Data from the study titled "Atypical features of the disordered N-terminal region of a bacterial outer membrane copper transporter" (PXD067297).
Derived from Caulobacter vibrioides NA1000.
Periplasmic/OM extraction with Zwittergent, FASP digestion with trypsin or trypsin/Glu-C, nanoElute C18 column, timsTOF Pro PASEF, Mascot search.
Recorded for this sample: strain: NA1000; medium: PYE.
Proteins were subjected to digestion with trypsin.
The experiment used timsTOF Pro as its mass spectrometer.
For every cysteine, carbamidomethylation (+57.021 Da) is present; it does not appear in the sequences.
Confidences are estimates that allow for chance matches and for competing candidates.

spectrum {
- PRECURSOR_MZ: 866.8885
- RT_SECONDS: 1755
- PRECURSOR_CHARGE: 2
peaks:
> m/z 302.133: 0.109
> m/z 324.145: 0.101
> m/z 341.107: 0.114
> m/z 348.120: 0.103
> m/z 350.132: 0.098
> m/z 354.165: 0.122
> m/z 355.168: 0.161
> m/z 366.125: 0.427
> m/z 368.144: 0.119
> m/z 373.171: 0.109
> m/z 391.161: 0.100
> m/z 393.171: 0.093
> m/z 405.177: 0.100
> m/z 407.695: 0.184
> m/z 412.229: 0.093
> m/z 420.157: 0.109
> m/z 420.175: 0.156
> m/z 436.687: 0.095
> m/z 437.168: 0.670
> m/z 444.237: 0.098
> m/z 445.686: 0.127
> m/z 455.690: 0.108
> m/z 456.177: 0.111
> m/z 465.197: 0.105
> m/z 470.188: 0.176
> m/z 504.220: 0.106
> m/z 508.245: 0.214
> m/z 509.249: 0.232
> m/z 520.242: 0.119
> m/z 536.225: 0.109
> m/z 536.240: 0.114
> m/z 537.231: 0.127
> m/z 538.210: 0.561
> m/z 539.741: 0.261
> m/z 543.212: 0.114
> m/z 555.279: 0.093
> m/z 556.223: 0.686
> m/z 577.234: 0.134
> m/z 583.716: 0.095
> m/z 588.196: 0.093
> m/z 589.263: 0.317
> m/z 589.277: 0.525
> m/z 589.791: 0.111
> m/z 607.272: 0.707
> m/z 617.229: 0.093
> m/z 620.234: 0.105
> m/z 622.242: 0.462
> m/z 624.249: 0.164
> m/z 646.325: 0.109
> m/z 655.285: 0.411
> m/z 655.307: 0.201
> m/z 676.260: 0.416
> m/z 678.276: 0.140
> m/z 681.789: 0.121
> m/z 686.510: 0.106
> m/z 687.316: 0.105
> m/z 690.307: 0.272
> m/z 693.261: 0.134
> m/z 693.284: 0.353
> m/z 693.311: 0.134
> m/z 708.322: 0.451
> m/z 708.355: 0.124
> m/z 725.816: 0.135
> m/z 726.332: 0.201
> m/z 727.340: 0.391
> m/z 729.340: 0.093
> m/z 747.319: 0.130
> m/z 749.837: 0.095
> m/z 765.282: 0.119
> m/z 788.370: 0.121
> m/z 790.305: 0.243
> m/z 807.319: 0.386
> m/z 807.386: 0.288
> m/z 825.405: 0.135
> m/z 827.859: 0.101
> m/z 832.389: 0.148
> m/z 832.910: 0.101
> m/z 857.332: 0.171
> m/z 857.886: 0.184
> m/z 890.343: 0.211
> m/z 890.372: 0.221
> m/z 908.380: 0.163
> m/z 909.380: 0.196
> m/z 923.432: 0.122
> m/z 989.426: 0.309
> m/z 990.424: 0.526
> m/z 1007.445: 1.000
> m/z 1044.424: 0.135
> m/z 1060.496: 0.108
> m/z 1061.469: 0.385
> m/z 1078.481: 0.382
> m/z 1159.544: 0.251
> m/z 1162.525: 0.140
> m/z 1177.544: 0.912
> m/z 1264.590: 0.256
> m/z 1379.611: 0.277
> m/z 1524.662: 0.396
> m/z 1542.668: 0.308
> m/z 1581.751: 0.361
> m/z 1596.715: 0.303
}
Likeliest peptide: TYNNEANTVAVSDYAT
Assignment confidence: very strong
Runners-up: nothing close
Modifications: none | Matched intensity: 51% | Cleavages seen: 10 of 15 | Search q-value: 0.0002 | From protein: Vitamin B12 receptor (CCNA_01826, A0A0H3C7I0) | Protein positions: 587-602 | Species: Caulobacter vibrioides | Observed mass: 1731.762 Da | Specificity: one end was not made by the enzyme | Stretches of unproven order: T1-E5, A15-T16
Peak assignments: 354.165 (y3); 556.223 (y5); 655.285 (y6); 726.332 (y7); 825.405 (y8); 622.242 (b5); 693.284 (b6); 807.319 (b7); 908.380 (b8); 1007.445 (b9); 1078.481 (b10); 1177.544 (b11); 1264.590 (b12); 1379.611 (b13); 1542.668 (b14); 538.210 (y5-H2O); 708.322 (y7-H2O); 807.386 (y8-H2O); 676.260 (b6-NH3); 790.305 (b7-NH3); 890.372 (b8-H2O); 989.426 (b9-H2O); 990.424 (b9-NH3); 1061.469 (b10-NH3); 1159.544 (b11-H2O); 1524.662 (b14-H2O); 857.886 (precursor-H2O++); 302.133 (int(VSD)); 350.132 (int(DYA)); 373.171 (int(AVSD)); 437.168 (int(SDYA)); 465.197 (int(VSDY))